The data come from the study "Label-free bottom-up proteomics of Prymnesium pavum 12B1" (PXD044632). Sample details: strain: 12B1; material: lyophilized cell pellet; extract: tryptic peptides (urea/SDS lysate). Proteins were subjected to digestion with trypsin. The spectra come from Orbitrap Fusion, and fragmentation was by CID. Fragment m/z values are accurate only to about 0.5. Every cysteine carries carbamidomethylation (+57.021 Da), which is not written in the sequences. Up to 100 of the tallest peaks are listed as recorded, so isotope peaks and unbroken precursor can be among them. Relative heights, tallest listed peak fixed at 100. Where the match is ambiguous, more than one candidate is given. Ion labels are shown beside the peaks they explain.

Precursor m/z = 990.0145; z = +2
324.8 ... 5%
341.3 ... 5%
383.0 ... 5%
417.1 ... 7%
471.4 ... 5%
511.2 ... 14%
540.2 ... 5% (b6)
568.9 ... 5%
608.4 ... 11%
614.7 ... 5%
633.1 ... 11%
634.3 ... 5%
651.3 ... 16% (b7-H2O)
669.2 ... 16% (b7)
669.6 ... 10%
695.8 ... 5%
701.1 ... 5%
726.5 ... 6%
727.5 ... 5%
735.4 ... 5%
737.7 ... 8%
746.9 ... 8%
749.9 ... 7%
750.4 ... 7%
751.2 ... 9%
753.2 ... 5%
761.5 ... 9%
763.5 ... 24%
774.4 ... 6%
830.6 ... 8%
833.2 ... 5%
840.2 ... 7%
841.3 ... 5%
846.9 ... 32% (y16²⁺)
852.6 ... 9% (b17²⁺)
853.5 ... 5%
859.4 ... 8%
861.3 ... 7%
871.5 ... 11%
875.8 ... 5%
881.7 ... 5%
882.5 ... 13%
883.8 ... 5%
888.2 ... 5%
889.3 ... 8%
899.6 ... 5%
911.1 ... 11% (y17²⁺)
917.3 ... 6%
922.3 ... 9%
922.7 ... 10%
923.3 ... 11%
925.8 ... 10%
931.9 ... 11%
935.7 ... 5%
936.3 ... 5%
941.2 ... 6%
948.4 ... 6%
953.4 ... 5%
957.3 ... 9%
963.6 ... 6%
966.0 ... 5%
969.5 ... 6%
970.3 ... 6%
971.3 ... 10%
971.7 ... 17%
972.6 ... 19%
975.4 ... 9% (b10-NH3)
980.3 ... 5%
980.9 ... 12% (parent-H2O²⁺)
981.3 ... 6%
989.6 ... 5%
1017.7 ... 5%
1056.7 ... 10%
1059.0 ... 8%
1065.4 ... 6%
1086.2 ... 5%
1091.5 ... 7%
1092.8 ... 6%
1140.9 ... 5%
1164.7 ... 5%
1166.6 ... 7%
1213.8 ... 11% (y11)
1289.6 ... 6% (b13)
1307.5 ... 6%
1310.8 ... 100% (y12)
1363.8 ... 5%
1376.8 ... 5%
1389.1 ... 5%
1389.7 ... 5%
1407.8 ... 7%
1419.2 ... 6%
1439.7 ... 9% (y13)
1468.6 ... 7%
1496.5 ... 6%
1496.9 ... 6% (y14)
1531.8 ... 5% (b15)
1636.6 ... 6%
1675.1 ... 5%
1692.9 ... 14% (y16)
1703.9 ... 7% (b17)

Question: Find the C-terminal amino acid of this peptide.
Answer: K, lysine.

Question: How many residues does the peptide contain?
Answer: Its length is 19 residues.

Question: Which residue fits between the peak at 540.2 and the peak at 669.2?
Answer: Gap 129.0: glutamate (E), residue mass 129.0.

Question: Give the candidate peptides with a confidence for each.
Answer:
* ASKPVGEPPEPSLELATEK, 99%

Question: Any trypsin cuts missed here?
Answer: Count: 0.

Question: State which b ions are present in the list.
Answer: b6, b7, b13, b15 and b17.

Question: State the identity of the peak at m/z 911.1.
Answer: The ion y17²⁺ gives the peak at m/z 911.1; it corresponds to the last 17 residues (KPVGEPPEPSLELATEK), charge 2+.

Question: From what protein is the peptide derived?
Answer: Uncharacterized protein (AB1Y20_021734, A0AB34JN27), residues 11 to 29.